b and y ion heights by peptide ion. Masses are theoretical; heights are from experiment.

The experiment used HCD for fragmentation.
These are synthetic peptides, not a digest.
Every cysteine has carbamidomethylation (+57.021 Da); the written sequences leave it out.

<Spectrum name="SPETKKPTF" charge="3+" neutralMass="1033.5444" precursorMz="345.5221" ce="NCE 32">
<peak_mz>166.086 185.092 267.134 314.135 361.216 364.187 474.263 492.282 620.377 721.424 850.467</peak_mz>
<rel>999 229 311 49 82 868 491 508 115 213 164</rel>
<ann>"y1" "b2" "y2" "b3" "y6++" "y3" "y8++" "y4" "y5" "y6" "y7"</ann>
</Spectrum>

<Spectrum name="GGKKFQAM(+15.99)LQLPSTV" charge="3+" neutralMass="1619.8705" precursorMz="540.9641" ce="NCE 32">
<peak_mz>115.050 118.086 186.124 219.134 243.145 306.166 359.206 371.240 403.219 432.723 489.266 516.303 518.309 553.295 609.837 644.361 646.367 658.363 701.879 717.404 752.403 864.440 977.524 1105.582 1218.666</peak_mz>
<rel>10 529 20 719 40 50 20 60 250 150 290 10 70 999 829 30 100 90 60 60 40 70 100 100 100</rel>
<ann>"b2" "y1" "b4++" "y2" "b3" "y3" "b7++" "b4" "y4" "b8++" "b9++" "y5" "b5" "b10++" "b11++" "y6" "b6" "b12++" "b13++" "b7" "b14++" "b8" "b9" "b10" "b11"</ann>
</Spectrum>

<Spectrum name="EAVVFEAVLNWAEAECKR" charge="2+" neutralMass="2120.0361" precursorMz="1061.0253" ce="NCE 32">
<peak_mz>175.119 201.087 300.155 303.214 399.224 463.245 546.292 592.287 663.324 675.335 746.372 792.367 845.440 861.917 863.404 911.451 958.524 1049.483 1163.526 1276.610 1375.679 1446.716 1575.758 1722.827 1821.895</peak_mz>
<rel>270 480 769 70 230 140 180 80 290 140 370 190 110 80 350 80 50 440 789 999 460 440 290 380 60</rel>
<ann>"y1" "b2" "b3" "y2" "b4" "y3" "b5" "y4" "y5" "b6" "b7" "y6" "b8" "y14++" "y7" "y15++" "b9" "y8" "y9" "y10" "y11" "y12" "y13" "y14" "y15"</ann>
</Spectrum>

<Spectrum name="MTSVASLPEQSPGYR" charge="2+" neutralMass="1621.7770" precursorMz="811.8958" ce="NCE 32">
<peak_mz>175.119 233.095 320.127 419.196 467.225 490.233 492.257 577.265 579.289 707.347 836.390 933.442 1046.526 1133.559 1204.596 1303.664 1390.696</peak_mz>
<rel>30 60 30 10 40 10 70 10 50 50 20 999 110 270 250 30 50</rel>
<ann>"y1" "b2" "b3" "b4" "y8++" "b5" "y4" "b6" "y5" "y6" "y7" "y8" "y9" "y10" "y11" "y12" "y13"</ann>
</Spectrum>

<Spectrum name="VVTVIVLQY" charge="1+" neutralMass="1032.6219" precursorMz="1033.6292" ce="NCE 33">
<peak_mz>199.144 300.192 310.140 399.260 423.224 512.344 611.413 724.497</peak_mz>
<rel>140 390 80 729 30 999 280 50</rel>
<ann>"b2" "b3" "y2" "b4" "y3" "b5" "b6" "b7"</ann>
</Spectrum>